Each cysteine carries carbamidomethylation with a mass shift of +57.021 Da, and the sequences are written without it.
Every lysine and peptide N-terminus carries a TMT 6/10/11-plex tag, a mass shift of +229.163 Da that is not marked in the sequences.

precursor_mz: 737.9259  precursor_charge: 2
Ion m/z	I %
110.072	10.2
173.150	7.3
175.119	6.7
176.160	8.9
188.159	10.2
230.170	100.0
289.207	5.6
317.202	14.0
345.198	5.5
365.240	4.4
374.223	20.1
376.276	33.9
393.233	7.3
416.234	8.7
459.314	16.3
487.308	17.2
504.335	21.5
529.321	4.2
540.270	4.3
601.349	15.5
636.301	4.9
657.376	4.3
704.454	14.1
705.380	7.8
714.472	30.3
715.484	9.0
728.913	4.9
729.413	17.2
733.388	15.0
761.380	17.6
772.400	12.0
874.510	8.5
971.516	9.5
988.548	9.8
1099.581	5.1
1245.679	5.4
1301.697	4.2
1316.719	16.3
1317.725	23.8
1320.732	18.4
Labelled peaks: y1 (376.276), y2 (504.335), y4 (714.472), y5 (874.510), y6 (988.548), b1 (317.202), b2 (374.223), b3 (487.308), b4 (601.349), b5 (761.380), b7 (971.516), b8 (1099.581), a1 (289.207), a3 (459.314), a5 (733.388), parent-H2O++ (728.913), parent-NH3++ (729.413), cleaved tag (230.170)
Putative peptide: SGINCPIQK
Conf.: near certain, 99%
Next best: none found
Formula: C58[13C]8H113N15[15N]2O18S
Calculated monoisotopic mass: 1473.8379 Da
Mass error: -0.5 ppm
Residues the ladder does not order: P6-I7

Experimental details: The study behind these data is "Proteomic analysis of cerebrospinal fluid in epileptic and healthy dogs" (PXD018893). Sample species: Canis lupus familiaris. Enzyme used for proteolysis: trypsin. The mass spectrometer used for acquisition was Q Exactive Plus.